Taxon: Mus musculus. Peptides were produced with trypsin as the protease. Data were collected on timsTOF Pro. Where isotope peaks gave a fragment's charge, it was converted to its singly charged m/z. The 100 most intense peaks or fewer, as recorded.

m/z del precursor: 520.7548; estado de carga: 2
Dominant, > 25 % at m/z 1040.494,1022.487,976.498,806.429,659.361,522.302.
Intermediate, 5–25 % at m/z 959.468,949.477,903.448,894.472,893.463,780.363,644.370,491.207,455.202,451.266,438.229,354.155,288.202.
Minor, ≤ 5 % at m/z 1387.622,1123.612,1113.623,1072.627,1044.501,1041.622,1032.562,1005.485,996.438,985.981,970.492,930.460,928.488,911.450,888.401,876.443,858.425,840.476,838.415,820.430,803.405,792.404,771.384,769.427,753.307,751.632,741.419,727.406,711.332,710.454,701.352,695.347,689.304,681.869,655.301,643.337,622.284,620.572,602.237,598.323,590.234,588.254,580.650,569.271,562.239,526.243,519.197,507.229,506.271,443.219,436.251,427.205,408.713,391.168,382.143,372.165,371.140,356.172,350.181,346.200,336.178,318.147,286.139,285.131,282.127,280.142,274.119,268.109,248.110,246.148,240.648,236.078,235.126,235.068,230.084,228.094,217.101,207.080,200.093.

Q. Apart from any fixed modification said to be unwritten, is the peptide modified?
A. The answer is yes: oxidation on M1.

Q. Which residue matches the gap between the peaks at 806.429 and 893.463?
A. A gap of 87.034 fits serine (S), residue mass 87.032.

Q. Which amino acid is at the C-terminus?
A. R = arginine.

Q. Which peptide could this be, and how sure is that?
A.
1) M(ox)SFHAYIR (highly likely)

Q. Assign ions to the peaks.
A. 207.080 = a2+, 288.202 = y2+, 318.147 = b3-CH4SO+, 354.155 = internal-SFH-H2O, 356.172 = internal-FHA, 372.165 = internal-SFH, 382.143 = b3+, 438.229 = y7-H2O++, 451.266 = y3+, 455.202 = b4-CH4SO+, 526.243 = b5-CH4SO+, 590.234 = b5+, 659.361 = y5+, 689.304 = b6-CH4SO+, 753.307 = b6+, 806.429 = y6+, 876.443 = y7-NH3+, 893.463 = y7+, 894.472 = y7+ iso1, 1040.494 = p+

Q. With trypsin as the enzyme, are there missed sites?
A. Missed cleavages: none.

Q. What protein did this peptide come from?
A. Nuclear protein localization protein 4 homolog (Nploc4, P60670), residues 162 to 169.